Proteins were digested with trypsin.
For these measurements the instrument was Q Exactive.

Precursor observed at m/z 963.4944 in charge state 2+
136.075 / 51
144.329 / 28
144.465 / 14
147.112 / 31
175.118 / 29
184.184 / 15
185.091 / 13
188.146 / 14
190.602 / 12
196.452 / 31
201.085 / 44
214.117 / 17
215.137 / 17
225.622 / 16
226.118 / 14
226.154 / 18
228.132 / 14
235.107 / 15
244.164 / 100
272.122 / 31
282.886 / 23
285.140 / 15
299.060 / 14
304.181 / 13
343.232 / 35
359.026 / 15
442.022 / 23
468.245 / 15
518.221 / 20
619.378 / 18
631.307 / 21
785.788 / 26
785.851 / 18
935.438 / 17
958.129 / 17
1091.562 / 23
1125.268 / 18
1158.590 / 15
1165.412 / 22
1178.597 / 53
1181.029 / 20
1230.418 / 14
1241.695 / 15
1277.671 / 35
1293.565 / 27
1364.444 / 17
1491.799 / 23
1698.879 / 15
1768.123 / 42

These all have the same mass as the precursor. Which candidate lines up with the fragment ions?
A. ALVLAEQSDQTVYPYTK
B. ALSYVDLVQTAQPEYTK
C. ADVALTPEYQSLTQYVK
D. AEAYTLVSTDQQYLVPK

Candidate D. Looking at matched b and y ions, we get 1 for A, 2 for B, 1 for C and 10 for D.

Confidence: 0.99
Matched peaks:
- y1, 147.112
- y2, 244.164
- y3, 343.232
- y5, 619.378
- y9, 1091.562
- y10, 1178.597
- y11, 1277.671
- y13, 1491.799
- b2, 201.085
- b3, 272.122
- y2-H2O, 226.154
- b5-H2O, 518.221
- b6-H2O, 631.307
- internal-TL, 215.137
- internal-AY, 235.107
- Imm-Y, 136.075